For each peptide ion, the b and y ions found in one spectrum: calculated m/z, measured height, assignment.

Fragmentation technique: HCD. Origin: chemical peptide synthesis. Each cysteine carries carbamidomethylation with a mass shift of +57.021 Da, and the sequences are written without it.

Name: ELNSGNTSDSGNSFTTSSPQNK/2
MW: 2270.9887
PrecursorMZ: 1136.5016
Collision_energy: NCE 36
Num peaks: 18
147.113 3 y1+
243.134 9 b2+
261.156 31 y2+
357.177 7 b3+
389.214 7 y3+
486.267 100 y4+
501.230 2 b5+
573.299 28 y5+
660.331 22 y6+
761.379 18 y7+
862.427 23 y8+
1009.495 10 y9+
1096.527 10 y10+
1267.591 8 y12+
1354.623 11 y13+
1469.650 5 y14+
1556.682 5 y15+
1657.730 2 y16+

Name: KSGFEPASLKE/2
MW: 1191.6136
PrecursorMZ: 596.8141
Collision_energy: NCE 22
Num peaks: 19
148.060 10 y1+
216.134 8 b2+
276.155 41 y2+
389.239 7 y3+
402.698 1 b8++
420.224 6 b4+
459.240 3 b9++
476.271 6 y4+
523.287 31 b10++
549.267 34 b5+
644.361 34 y6+
717.357 8 b7+
773.404 7 y7+
804.389 15 b8+
917.473 100 b9+
920.472 3 y8+
977.494 14 y9+
1045.568 7 b10+
1064.526 48 y10+

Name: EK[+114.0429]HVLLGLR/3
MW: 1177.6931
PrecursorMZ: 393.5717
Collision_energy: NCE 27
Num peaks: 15
175.119 10 y1+
229.658 3 y4++
286.200 3 y5++
288.203 4 y2+
345.224 67 y3+
372.188 2 b2+
404.264 21 y7++
458.309 100 y4+
509.247 11 b3+
525.333 2 y8++
571.393 62 y5+
608.315 5 b4+
670.461 16 y6+
721.399 2 b5+
807.520 10 y7+

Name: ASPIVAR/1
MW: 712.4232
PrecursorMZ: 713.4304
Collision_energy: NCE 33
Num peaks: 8
175.119 100 y1+
246.156 16 y2+
256.129 19 b3+
345.224 9 y3+
369.213 85 b4+
468.282 45 b5+
539.319 10 b6+
555.361 22 y5+

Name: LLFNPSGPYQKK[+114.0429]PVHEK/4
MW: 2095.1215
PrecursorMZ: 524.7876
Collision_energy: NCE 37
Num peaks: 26
147.113 16 y1+
207.111 2 y3++
227.175 56 b2+
276.155 18 y2+
305.171 4 y5++
374.244 6 b3+
413.214 53 y3+
426.240 3 y6++
456.586 6 y10+++
488.287 17 b4+
490.288 8 y7++
512.283 7 y4+
536.955 15 y13+++
554.317 5 y8++
609.336 100 y5+
635.849 7 y9++
684.375 31 y10++
712.886 49 y11++
756.402 42 y12++
804.928 58 y13++
851.473 36 y6+
861.950 6 y14++
935.484 3 y15++
979.568 25 y7+
1107.627 6 y8+
1270.690 5 y9+

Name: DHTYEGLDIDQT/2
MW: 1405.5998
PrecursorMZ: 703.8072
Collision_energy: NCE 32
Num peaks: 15
120.066 8 y1+
248.124 10 y2+
253.093 36 b2+
354.141 25 b3+
363.151 4 y3+
408.680 2 b7++
466.193 3 b8++
517.204 13 b4+
646.247 26 b5+
703.268 22 b6+
816.352 28 b7+
931.379 100 b8+
1044.463 16 b9+
1159.490 16 b10+
1287.549 1 b11+